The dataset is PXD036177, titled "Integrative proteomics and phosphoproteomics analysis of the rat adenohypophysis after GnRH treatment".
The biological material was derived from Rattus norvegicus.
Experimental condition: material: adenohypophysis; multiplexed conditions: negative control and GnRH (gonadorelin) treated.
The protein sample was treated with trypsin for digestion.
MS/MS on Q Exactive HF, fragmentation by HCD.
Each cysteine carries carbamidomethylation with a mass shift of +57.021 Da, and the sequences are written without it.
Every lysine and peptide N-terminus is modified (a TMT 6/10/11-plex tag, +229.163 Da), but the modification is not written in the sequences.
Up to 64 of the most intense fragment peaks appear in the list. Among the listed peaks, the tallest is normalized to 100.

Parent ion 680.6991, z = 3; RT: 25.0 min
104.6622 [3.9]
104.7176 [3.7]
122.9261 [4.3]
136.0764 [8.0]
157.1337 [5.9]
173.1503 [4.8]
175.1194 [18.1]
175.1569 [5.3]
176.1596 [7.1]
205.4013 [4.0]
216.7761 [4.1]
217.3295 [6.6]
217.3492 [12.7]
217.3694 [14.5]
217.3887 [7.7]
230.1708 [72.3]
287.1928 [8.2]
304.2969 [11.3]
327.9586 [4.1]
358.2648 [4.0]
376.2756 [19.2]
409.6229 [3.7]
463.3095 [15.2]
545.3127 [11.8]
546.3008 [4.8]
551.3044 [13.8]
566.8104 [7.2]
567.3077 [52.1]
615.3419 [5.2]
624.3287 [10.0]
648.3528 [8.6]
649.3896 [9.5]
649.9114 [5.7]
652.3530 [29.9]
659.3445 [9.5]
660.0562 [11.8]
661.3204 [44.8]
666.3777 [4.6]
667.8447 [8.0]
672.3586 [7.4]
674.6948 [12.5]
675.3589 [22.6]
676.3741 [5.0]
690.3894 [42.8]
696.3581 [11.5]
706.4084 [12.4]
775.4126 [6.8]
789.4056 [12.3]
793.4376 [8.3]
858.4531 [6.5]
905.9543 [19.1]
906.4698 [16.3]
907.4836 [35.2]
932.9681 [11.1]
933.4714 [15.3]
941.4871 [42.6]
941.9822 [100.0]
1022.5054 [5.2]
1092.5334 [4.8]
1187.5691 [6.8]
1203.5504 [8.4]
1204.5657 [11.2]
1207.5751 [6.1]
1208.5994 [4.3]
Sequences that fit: {"GVCDKDNSGWSK": 0.99}
Theoretical neutral mass: 2039.0715 Da; Error: +2.0 ppm; Intensity explained: 42%; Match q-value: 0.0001; Residues the ladder does not order: V2-C3
Interpreted peaks:
104.6622 [3.9] ?
104.7176 [3.7] ?
122.9261 [4.3] ?
136.0764 [8.0] ?
157.1337 [5.9] ?
173.1503 [4.8] ?
175.1194 [18.1] ?
175.1569 [5.3] ?
176.1596 [7.1] ?
205.4013 [4.0] ?
216.7761 [4.1] ?
217.3295 [6.6] ?
217.3492 [12.7] ?
217.3694 [14.5] ?
217.3887 [7.7] ?
230.1708 [72.3] intact tag
287.1928 [8.2] b_1
304.2969 [11.3] ?
327.9586 [4.1] ?
358.2648 [4.0] a_2
376.2756 [19.2] y_1
409.6229 [3.7] ?
463.3095 [15.2] y_2
545.3127 [11.8] ?
546.3008 [4.8] b_3
551.3044 [13.8] ?
566.8104 [7.2] ?
567.3077 [52.1] b_6++
615.3419 [5.2] ?
624.3287 [10.0] b_7++
648.3528 [8.6] ?
649.3896 [9.5] y_3
649.9114 [5.7] ?
652.3530 [29.9] ?
659.3445 [9.5] ?
660.0562 [11.8] ?
661.3204 [44.8] b_4
666.3777 [4.6] ?
667.8447 [8.0] b_8++
672.3586 [7.4] ?
674.6948 [12.5] p-H2O+++
675.3589 [22.6] ?
676.3741 [5.0] ?
690.3894 [42.8] y_8++
696.3581 [11.5] b_9++
706.4084 [12.4] y_4
775.4126 [6.8] ?
789.4056 [12.3] b_10++
793.4376 [8.3] y_5
858.4531 [6.5] ?
905.9543 [19.1] ?
906.4698 [16.3] ?
907.4836 [35.2] y_6
932.9681 [11.1] ?
933.4714 [15.3] ?
941.4871 [42.6] ?
941.9822 [100.0] ?
1022.5054 [5.2] y_7
1092.5334 [4.8] ?
1187.5691 [6.8] ?
1203.5504 [8.4] ?
1204.5657 [11.2] ?
1207.5751 [6.1] ?
1208.5994 [4.3] ?